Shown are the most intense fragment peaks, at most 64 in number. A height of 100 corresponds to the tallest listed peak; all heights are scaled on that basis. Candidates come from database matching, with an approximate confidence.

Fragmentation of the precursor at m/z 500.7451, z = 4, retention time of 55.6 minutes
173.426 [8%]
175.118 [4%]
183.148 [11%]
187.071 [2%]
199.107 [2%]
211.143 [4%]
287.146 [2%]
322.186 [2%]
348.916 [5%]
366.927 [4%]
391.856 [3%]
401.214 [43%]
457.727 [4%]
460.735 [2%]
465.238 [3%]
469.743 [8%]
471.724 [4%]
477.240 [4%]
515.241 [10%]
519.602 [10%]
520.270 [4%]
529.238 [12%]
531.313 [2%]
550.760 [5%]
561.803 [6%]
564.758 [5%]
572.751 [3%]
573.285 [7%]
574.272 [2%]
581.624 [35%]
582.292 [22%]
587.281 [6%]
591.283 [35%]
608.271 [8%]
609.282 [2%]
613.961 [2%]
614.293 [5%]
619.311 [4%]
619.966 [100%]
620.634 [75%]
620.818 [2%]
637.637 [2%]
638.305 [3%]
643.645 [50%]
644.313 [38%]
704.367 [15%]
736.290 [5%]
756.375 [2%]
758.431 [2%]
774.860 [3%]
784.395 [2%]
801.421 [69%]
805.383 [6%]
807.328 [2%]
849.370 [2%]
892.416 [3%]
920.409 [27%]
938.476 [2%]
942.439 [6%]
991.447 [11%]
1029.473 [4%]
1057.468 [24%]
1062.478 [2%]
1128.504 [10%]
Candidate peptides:
1. AADGEYRDIAHPINSNTR [99%]
Theoretical neutral mass: 1998.9508 Da
Cleavages seen: 13 of 17
Residues whose order the peaks leave open: G4-E5, Y6-R7, S15-T17
Identified fragments:
- y1, 175.118
- y4, 477.240
- y5, 591.283
- y6, 704.367
- y7, 801.421
- y7++, 401.214
- y8, 938.476
- y8++, 469.743
- y10++, 561.803
- y11++, 619.311
- y13+++, 519.602
- y15+++, 581.624
- y16+++, 619.966
- y17+++, 643.645
- b9, 991.447
- b10, 1062.478
- b17+++, 609.282
- y7-NH3, 784.395
- y8-H2O++, 460.735
- PI-CO internal, 183.148
- AD internal, 187.071
- PI internal, 211.143
- IAH internal, 322.186

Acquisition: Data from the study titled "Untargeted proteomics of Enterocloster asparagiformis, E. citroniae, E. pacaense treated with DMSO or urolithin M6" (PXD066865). The sample: material: cell lysate; treatment: vehicle (DMSO); time: 4 h. The proteins had been digested by trypsin. Mass spectrometer: Orbitrap Fusion.